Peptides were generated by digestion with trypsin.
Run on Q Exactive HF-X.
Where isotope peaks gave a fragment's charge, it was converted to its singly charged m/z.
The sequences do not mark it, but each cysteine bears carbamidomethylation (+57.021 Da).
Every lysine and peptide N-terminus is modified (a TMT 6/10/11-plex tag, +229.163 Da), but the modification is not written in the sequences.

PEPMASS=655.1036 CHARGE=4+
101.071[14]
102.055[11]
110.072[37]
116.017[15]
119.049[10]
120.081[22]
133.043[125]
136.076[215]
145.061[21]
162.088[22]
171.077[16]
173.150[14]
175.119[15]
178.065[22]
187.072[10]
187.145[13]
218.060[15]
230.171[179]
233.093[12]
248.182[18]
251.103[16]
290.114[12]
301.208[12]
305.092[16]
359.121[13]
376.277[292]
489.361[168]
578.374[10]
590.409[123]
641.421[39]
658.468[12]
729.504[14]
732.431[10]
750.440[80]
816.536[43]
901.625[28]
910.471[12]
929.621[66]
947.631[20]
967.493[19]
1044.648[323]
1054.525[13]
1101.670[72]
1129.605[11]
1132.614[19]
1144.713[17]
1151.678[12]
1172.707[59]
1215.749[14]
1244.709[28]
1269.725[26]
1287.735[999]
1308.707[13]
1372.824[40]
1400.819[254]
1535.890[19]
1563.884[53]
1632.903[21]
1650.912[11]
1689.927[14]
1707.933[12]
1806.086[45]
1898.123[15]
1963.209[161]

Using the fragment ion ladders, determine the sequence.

The 4+ precursor at m/z 655.1036 corresponds to a neutral mass of 2616.385 Da.

Reading the y ions from the C-terminus, with water plus a proton (19.018) as the start:
y1 376.277: +357.259 = K(+229.16)
y2 489.361: +113.084 = L/I
y3 590.409: +101.048 = T
y4 750.440: +160.031 = C(+57.02)
y5 910.471: +160.031 = C(+57.02)
y6 967.493: +57.022 = G
y7 1054.525: +87.032 = S
Going from the last y ion to the whole peptide (MH+): 1562.87 = residues not identified by this step

The b ladder begins at 1.007 (a proton) and is read from the N-terminus:
b1 301.208: +300.201 = A with the terminal +229.16
b2 658.468: +357.260 = K(+229.16)
b3 729.504: +71.036 = A
b4 816.536: +87.032 = S
b5 929.621: +113.085 = L/I
b6 1044.648: +115.027 = maybe D
b7 1101.670: +57.022 = G
b8 1172.707: +71.037 = A
b9 1287.735: +115.028 = D
b10 1400.819: +113.084 = L/I
b11 1563.884: +163.065 = Y
b12 1650.912: +87.028 = S
b13 1707.933: +57.021 = G

What the steps support is AKASL[115.027]GADLYSGCCTLK; they leave the rest open. Any L could be I.

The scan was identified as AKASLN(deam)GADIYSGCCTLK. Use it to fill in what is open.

N(deam) weighs 115.027, for the gap of 115.027.
The peptide's calculated mass is 2616.386 Da.

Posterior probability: 0.99
Fragment ions: Imm-C(cam) (133.043); Imm-Y (136.076); int SG (145.061); int AD (187.072); int GC (218.060); intact tag (230.171); int YS-H2O (233.093); int YS (251.103); b1+ (301.208); int SGC (305.092); int N(deam)GAD (359.121); y1+ (376.277); y2+ (489.361); y3+ (590.409); b2+ (658.468); b3+ (729.504); y4-H2O+ (732.431); y4+ (750.440); b4+ (816.536); a5+ (901.625); y5+ (910.471); b5+ (929.621); y6+ (967.493); b6+ (1044.648); y7+ (1054.525); b7+ (1101.670); a8+ (1144.713); b8+ (1172.707); b9-H2O+ (1269.725); b9+ (1287.735); a10+ (1372.824); b10+ (1400.819); a11+ (1535.890); b11+ (1563.884); b12-H2O+ (1632.903); b12+ (1650.912); b13-H2O+ (1689.927); b13+ (1707.933)